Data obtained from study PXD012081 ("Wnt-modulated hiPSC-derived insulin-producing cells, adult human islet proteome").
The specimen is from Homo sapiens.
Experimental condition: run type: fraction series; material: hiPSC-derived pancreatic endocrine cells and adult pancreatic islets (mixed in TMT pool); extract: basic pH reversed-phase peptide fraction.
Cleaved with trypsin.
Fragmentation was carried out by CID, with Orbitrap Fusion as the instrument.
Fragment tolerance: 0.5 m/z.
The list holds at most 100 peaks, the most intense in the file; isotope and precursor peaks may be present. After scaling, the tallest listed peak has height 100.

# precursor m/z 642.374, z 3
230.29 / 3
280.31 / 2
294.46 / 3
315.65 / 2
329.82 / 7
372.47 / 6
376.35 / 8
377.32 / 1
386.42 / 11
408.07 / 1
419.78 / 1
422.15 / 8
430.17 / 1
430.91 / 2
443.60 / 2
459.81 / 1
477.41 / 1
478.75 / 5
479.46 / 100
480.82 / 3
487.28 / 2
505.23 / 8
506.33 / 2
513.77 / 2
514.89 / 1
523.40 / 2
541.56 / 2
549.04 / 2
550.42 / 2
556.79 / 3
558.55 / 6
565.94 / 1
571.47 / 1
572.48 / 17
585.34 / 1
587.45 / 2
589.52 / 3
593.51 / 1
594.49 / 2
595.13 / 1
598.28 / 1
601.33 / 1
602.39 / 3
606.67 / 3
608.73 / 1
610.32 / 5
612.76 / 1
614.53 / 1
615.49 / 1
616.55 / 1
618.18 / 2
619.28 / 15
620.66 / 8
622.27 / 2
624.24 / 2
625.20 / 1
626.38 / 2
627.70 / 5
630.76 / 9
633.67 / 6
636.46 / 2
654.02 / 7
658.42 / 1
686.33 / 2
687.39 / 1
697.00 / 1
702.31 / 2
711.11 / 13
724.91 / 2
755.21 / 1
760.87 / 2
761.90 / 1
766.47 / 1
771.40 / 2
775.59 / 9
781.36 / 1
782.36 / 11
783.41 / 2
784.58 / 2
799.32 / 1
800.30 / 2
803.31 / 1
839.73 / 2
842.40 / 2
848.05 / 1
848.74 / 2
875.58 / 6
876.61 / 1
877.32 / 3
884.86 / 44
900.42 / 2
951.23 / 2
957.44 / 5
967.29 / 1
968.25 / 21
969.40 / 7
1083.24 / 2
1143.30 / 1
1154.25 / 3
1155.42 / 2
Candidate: (tmt)-K(tmt)AIADWYNEK(tmt)
Confidence: 99%
Alternatives: none
Mods: a TMT 6/10/11-plex tag on the N-terminus, a TMT 6/10/11-plex tag on K1 and a TMT 6/10/11-plex tag on K10 | Elemental formula: C81[13C]12H144N17[15N]3O23 | Bonds covered: 9 of 9 | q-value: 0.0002 | Neutral mass: 1924.100 Da
What each peak is:
b5^2+	479.46
y5	968.25
b6^2+	572.48
y3	619.28
b8^2+	711.11
b3^2+	386.42
y4	782.36
b9^2+	775.59
b4^2+	422.15
y1	376.35
y2	505.23
y5 13C	969.40
b7^2+	654.02
b2^2+	329.82
b5	957.44
y4 13C	783.41
b1	587.45
y2 13C	506.33
y1 13C	377.32